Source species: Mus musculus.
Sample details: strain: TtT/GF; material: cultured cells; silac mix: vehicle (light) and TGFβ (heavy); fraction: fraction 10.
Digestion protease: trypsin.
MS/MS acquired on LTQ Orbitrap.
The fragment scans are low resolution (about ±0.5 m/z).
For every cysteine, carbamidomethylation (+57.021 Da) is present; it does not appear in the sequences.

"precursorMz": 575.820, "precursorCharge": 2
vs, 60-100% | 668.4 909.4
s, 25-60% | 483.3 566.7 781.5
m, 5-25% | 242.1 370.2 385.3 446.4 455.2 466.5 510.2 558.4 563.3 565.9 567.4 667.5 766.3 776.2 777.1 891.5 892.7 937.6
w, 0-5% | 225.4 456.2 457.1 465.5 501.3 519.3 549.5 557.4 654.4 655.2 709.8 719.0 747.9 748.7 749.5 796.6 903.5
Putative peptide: LQQLPADFGR(+6)
P(correct): 0.99
Also possible: -
Modifications: a heavy SILAC label on R10
Monoisotopic mass: 1149.6238 Da
Matched intensity: 68%
Bonds covered: 5 of 9
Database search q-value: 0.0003
Species: Mus musculus
Measured neutral mass: 1149.625 Da
Order not shown by the fragments: P5-D7, F8-R10
Matched peaks: 242.1 is b2+ | 370.2 is b3+ | 385.3 is y3+ | 455.2 is y8++ or a4+ | 483.3 is b4+ | 519.3 is y9++ | 563.3 is b5-NH3+ | 566.7 is precursor-H2O++ | 668.4 is y6+ | 766.3 is b7+ | 781.5 is y7+ | 891.5 is y8-H2O+ | 909.4 is y8+